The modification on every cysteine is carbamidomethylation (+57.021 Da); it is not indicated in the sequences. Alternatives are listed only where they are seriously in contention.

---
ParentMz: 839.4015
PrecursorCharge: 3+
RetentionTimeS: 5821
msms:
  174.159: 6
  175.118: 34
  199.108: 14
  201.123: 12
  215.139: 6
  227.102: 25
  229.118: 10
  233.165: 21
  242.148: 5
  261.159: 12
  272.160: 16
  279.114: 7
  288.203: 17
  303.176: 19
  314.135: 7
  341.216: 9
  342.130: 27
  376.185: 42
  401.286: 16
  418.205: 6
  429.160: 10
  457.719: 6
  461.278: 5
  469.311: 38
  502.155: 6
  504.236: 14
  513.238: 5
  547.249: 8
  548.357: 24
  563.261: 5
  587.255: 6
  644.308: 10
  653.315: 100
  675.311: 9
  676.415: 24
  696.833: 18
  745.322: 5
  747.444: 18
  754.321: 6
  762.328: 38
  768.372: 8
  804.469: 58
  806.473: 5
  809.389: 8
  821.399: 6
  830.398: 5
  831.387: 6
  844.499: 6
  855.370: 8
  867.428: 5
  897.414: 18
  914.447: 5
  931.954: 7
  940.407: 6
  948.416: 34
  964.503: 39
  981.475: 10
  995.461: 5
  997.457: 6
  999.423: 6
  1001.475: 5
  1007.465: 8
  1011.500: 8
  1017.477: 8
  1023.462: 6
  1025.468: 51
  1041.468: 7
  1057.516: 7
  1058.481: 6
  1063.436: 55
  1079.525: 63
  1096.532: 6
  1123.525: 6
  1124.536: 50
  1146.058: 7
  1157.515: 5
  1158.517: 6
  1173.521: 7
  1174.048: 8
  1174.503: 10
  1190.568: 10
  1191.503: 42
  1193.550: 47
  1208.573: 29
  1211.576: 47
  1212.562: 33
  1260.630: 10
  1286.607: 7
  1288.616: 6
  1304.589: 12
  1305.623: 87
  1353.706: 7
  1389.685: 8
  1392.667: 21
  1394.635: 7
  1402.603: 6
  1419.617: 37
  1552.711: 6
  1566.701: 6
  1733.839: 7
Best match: GLTMLDHEQVSPEDCGAQFLIR
Probability correct: 99%
Lower-ranked matches: none close
Mods: only the fixed ones
Chemical formula: C107H170N30O36S2
Theoretical neutral mass: 2515.1835 Da
Precursor mass error: -0.3 ppm
Explained intensity: 57%
Bond coverage: 17 of 21
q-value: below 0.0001
Peak assignments: y1 = 175.118; int. PE-CO = 199.108; int. LD-CO = 201.123; int. LT = 215.139; int. PE = 227.102; int. LD = 229.118; b3 = 272.160; y2 = 288.203; int. SPE = 314.135; int. PED = 342.130; y3 = 401.286; int. SPED = 429.160; b9-H2O++ = 504.236; b9++ = 513.238; y4 = 548.357; y11-H2O++ = 644.308; y11++ = 653.315; y5 = 676.415; y12++ = 696.833; y6 = 747.444; b7 = 768.372; y7 = 804.469; b8 = 897.414; y8 = 964.503; b9-H2O = 1007.465; b9 = 1025.468; y18++ = 1057.516; y9 = 1079.525; b10 = 1124.536; y10-H2O = 1190.568; b11-H2O = 1193.550; y10 = 1208.573; b11 = 1211.576; y11-NH3 = 1288.616; y11 = 1305.623; y12 = 1392.667; b14 = 1552.711
Another precursor seems to contribute: IFDLQDWSQEDQR (2+), giving b2 = 261.159; y2 = 303.176; b3 = 376.185; y3 = 418.205; y4 = 547.249; y7 = 948.416; y8 = 1063.436; y9 = 1191.503; y10 = 1304.589; y11 = 1419.617

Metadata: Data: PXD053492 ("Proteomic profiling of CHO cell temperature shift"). Source organism: Cricetulus griseus. Conditions of this sample: strain: CHO-K1 (monoclonal antibody producing); material: cells; medium: SFM-II; treatment: temperature shift to 31 °C. Proteins were proteolysed with trypsin. Acquisition: HCD on Orbitrap Eclipse.